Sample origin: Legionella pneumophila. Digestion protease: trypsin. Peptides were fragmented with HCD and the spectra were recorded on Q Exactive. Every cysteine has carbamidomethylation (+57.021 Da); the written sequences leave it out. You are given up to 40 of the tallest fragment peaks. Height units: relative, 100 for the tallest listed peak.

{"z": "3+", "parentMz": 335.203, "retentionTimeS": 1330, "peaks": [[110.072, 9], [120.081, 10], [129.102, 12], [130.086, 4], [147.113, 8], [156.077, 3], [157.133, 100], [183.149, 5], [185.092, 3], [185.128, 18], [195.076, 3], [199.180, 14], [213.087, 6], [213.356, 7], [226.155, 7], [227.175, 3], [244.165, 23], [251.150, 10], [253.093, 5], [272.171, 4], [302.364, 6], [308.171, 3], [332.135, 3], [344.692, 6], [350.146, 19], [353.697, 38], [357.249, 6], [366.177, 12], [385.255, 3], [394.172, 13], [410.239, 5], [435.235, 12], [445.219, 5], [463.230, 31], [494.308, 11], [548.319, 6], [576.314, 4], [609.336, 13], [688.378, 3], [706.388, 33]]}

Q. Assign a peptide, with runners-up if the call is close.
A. AILPDHLPK
ID confidence: very high, 99%

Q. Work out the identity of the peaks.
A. y_1 = 147.113, y_2 = 244.165, y_3 = 357.249, y_4 = 494.308, y_5 = 609.336, y_6 = 706.388, y_6^2+ = 353.697, y_7^2+ = 410.239, b_2 = 185.128, y_1-18 = 129.102, y_1-17 = 130.086, y_2-18 = 226.155, y_6-18 = 688.378, y_6-18^2+ = 344.692, a_2 = 157.133, PD-28 internal = 185.092, IL-28 internal = 199.180, PD internal = 213.087, IL internal = 227.175, HL internal = 251.150, DH internal = 253.093, PDH internal = 350.146, DHL internal = 366.177, LPDH internal = 463.230, imm(H) = 110.072

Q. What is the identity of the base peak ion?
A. Assignment for m/z 157.133: a_2, i.e. the first 2 residues (AI), charge 1+, minus CO.

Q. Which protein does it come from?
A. 2-acylglycerophosphoethanolamine acyltransferase (lplT, A0A128HKF8), residues 131 to 139; number of other genes with the same peptide: 2.